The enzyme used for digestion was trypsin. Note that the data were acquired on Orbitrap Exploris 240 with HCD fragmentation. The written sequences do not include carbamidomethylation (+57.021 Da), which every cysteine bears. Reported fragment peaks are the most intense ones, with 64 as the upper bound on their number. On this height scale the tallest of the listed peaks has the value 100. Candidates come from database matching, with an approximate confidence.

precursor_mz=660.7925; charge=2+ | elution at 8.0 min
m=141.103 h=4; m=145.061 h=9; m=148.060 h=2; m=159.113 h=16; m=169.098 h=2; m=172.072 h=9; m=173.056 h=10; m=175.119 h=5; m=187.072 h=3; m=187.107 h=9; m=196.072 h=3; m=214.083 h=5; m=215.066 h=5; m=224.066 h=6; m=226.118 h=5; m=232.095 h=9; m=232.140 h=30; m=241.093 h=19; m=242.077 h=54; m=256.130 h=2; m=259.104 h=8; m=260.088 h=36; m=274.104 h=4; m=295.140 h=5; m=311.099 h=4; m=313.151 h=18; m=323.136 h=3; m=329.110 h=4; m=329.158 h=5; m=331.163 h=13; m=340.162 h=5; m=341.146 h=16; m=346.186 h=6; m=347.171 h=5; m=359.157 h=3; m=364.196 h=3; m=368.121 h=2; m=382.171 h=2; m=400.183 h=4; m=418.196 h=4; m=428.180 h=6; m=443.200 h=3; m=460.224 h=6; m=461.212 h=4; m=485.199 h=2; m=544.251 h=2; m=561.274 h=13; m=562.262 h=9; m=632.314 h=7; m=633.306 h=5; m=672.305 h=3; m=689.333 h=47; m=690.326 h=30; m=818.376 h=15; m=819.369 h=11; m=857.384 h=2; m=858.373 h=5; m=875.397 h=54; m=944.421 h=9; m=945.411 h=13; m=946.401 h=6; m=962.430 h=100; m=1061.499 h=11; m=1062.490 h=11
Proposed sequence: N[Deamidated]GSVSGEGATNNGR
Match confidence: 98%
Competing matches: none
PTMs: deamidation on N1; Elemental formula: C49H81N19O24; Explained intensity: 73%; Bonds covered: 12 of 13; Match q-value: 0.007; Observed mass: 1319.570 Da
Marked peaks: 145.061 (a2), 159.113 (int SV-CO), 169.098 (int SV-H2O), 172.072 (int NG), 173.056 (b2), 175.119 (y1), 187.072 (int GE), 187.107 (int SV), 232.095 (a3), 232.140 (y2), 242.077 (b3-H2O), 260.088 (b3), 274.104 (int SGE), 329.158 (y3-NH3), 331.163 (a4), 341.146 (b4-H2O), 346.186 (y3), 359.157 (b4), 428.180 (b5-H2O), 443.200 (y4-NH3), 460.224 (y4), 485.199 (b6-H2O), 544.251 (y5-NH3), 561.274 (y5), 632.314 (y6), 672.305 (y7-NH3), 689.333 (y7), 818.376 (y8), 857.384 (y9-H2O), 858.373 (y9-NH3), 875.397 (y9), 944.421 (y10-H2O), 945.411 (y10-NH3), 962.430 (y10), 1061.499 (y11)